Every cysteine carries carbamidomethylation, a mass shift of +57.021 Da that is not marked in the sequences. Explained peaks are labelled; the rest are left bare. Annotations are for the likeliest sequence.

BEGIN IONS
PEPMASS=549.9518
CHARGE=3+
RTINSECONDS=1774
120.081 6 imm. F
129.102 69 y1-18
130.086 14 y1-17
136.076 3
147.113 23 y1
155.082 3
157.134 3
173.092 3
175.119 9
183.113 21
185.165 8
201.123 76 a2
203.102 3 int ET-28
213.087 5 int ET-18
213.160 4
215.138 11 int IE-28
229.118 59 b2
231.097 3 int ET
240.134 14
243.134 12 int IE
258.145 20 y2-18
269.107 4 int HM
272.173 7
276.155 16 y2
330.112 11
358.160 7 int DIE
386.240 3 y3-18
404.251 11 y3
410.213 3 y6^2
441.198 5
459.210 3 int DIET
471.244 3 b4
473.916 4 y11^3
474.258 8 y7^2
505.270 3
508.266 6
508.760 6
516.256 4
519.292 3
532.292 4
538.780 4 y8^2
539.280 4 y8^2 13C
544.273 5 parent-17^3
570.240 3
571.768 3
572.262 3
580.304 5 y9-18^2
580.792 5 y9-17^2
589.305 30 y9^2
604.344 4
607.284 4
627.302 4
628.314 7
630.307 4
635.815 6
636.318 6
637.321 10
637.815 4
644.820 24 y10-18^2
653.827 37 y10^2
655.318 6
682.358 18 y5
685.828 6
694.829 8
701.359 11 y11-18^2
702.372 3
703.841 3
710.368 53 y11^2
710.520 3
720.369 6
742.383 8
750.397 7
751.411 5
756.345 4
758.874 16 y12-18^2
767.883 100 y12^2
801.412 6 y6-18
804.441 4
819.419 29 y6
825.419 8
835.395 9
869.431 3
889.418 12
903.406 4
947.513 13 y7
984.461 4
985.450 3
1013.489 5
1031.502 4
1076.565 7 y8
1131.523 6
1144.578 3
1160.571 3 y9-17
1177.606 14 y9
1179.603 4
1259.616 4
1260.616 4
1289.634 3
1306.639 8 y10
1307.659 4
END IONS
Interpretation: IDIETEKHMFKEK
Match confidence: 0.99
PTMs: none
Chemical formula: C73H118N18O23S
Calculated mass: 1646.8338 Da
Intensity explained: 70%
Bond coverage: 11 of 12
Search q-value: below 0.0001
Protein match: Complement component C7 (c7a, A0A8C4FDD5)
Order taken from the database: M9-F10

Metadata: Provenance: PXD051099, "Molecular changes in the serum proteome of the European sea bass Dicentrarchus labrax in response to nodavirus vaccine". Origin (species): Dicentrarchus labrax. Recorded for this sample: material: blood serum. The protease used was trypsin. Acquisition instrument: Orbitrap Exploris 480.